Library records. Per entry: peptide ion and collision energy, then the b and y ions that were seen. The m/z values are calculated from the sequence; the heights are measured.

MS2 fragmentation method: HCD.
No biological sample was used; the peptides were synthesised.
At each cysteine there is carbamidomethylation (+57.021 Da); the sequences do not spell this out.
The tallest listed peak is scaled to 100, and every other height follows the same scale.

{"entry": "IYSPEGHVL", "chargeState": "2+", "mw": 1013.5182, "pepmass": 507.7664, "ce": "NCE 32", "mz": [132.102, 231.170, 277.155, 326.177, 364.187, 368.229, 369.693, 425.251, 442.219, 554.293, 590.282, 651.346, 738.378, 784.362, 883.431, 901.441], "y": [6, 5, 58, 36, 11, 19, 8, 24, 4, 14, 3, 73, 100, 2, 8, 24], "ann": ["y1", "y2", "b2", "y6++", "b3", "y3", "y7++", "y4", "b8++", "y5", "b5", "y6", "y7", "b7", "b8", "y8"]}

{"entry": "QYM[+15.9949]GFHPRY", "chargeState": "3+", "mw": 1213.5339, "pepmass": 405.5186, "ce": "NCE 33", "mz": [182.081, 218.121, 286.651, 338.182, 388.696, 435.235, 462.213, 572.294, 719.362, 776.384], "y": [23, 7, 16, 8, 10, 100, 3, 23, 4, 10], "ann": ["y1", "y3++", "y4++", "y2", "y6++", "y3", "y7++", "y4", "y5", "y6"]}

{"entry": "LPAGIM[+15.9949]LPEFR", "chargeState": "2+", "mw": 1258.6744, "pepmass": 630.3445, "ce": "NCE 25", "mz": [175.119, 211.144, 282.181, 322.187, 339.203, 452.287, 525.276, 548.283, 573.802, 599.322, 661.367, 712.406, 808.402, 938.502, 978.508, 1049.545, 1146.598], "y": [8, 20, 9, 18, 11, 9, 9, 15, 100, 9, 9, 10, 17, 9, 9, 16, 4], "ann": ["y1", "b2", "b3", "y2", "b4", "b5", "y9++", "y4", "y10++", "b6", "y5", "b7", "y6", "b9", "y8", "y9", "y10"]}

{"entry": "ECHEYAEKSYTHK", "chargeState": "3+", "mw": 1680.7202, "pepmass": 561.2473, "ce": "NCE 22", "mz": [147.113, 290.081, 318.161, 382.208, 427.139, 446.730, 524.214, 548.283, 563.780, 567.730, 628.301, 635.315, 696.831, 763.410, 768.315, 790.282, 919.325], "y": [20, 26, 12, 15, 5, 6, 7, 5, 25, 5, 20, 27, 100, 6, 58, 7, 14], "ann": ["y1", "b2", "y5++", "y6++", "b3", "y7++", "b8++", "y4", "y9++", "b9++", "y10++", "y5", "y11++", "y6", "b12++", "b6", "b7"]}

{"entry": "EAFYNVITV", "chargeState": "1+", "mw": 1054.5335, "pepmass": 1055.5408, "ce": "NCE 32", "mz": [201.087, 219.134, 332.218, 348.155, 511.219, 625.262, 724.330, 837.414, 938.462], "y": [49, 11, 7, 92, 25, 61, 100, 9, 2], "ann": ["b2", "y2", "y3", "b3", "b4", "b5", "b6", "b7", "b8"]}

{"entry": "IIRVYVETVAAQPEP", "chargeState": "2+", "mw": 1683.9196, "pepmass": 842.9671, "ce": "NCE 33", "mz": [116.071, 245.113, 342.166, 383.277, 437.263, 487.787, 537.321, 572.840, 720.914, 744.477, 873.519, 974.567, 1073.635, 1144.672, 1215.710, 1343.768, 1569.864], "y": [20, 5, 69, 3, 3, 16, 7, 8, 2, 7, 14, 24, 23, 27, 37, 100, 7], "ann": ["y1", "y2", "y3", "b3", "b7++", "b8++", "b9++", "b10++", "b13++", "b6", "b7", "b8", "b9", "b10", "b11", "b12", "b14"]}

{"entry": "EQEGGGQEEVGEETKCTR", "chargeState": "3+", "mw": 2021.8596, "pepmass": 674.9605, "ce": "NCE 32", "mz": [175.119, 258.108, 276.167, 333.174, 387.151, 397.695, 436.197, 444.173, 462.216, 490.727, 501.194, 558.215, 564.292, 604.782, 665.340, 669.304, 733.333, 761.844, 790.354, 794.383, 818.865, 883.386, 923.425, 980.447, 1079.515, 1208.558, 1337.600], "y": [7, 27, 7, 4, 6, 3, 20, 4, 4, 48, 2, 8, 14, 25, 25, 46, 15, 38, 40, 27, 96, 66, 13, 100, 36, 21, 13], "ann": ["y1", "b2", "y2", "y5++", "b3", "y6++", "y3", "b4", "y7++", "y8++", "b5", "b6", "y4", "y10++", "y5", "y11++", "y12++", "y13++", "y14++", "y6", "y15++", "y16++", "y7", "y8", "y9", "y10", "y11"]}

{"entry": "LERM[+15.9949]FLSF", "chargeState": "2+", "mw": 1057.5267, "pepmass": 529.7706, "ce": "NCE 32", "mz": [166.086, 243.134, 253.118, 273.639, 347.173, 399.235, 403.715, 447.231, 546.270, 693.339, 806.423, 816.407, 893.455, 945.450], "y": [100, 4, 87, 4, 10, 6, 3, 13, 12, 67, 73, 7, 31, 6], "ann": ["y1", "b2", "y2", "b4++", "b5++", "b3", "b6++", "b7++", "b4", "b5", "b6", "y6", "b7", "y7"]}

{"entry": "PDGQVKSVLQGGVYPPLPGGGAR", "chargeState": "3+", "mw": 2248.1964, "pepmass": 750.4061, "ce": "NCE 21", "mz": [213.087, 257.640, 362.709, 398.167, 411.235, 492.767, 497.235, 514.273, 526.790, 555.301, 583.812, 599.322, 625.330, 627.357, 633.346, 712.362, 714.878, 724.410, 763.404, 811.431, 821.463, 868.473, 924.515, 984.526, 1052.573, 1166.616, 1197.637, 1265.685, 1428.748], "y": [1, 1, 2, 2, 100, 23, 7, 10, 3, 1, 10, 1, 5, 2, 36, 1, 45, 19, 6, 1, 87, 3, 2, 16, 2, 2, 2, 12, 18], "ann": ["b2", "y6++", "y8++", "b4", "y9++", "y10++", "b5", "y6", "b10++", "b11++", "b12++", "y13++", "b6", "y7", "b13++", "b7", "b14++", "y8", "b15++", "b8", "y9", "b17++", "b9", "y10", "b10", "b12", "y13", "b13", "b14"]}